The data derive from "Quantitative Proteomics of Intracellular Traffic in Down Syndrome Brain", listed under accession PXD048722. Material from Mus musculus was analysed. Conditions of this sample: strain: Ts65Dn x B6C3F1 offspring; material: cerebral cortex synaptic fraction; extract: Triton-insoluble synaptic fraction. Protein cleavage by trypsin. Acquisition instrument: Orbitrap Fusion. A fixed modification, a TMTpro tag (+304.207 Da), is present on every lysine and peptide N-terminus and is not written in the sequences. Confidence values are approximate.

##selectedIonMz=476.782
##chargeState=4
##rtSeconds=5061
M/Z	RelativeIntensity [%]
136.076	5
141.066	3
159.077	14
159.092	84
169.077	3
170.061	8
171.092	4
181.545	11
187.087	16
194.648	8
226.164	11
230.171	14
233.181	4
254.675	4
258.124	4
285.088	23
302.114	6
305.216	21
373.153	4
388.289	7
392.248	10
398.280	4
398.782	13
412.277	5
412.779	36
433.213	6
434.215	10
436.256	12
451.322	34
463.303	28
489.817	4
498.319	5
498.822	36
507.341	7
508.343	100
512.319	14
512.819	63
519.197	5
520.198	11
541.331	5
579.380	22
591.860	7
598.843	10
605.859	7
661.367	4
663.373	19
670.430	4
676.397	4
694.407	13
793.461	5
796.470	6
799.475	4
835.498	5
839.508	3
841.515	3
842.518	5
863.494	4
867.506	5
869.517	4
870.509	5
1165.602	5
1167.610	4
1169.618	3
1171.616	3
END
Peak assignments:
159.092 imm. W
226.164 y1^2
254.675 y2^2
258.124 internal AW
302.114 internal WD
305.216 tag ion
373.153 internal AWD
392.248 b1
412.779 b2^2
451.322 y1
508.343 y2
512.819 b4^2
579.380 y3
605.859 b5^2
663.373 b6^2
676.397 y4-H2O
694.407 y4
Call: SKEAWDAGK [99%]
Elemental formula: C67[13C]21H141N15[15N]6O24
Share of listed intensity explained: 54%
Bonds covered: 7 of 8
Organism: Mus musculus
Neutral mass: 1903.099 Da
Residues the ladder does not order: E3-A4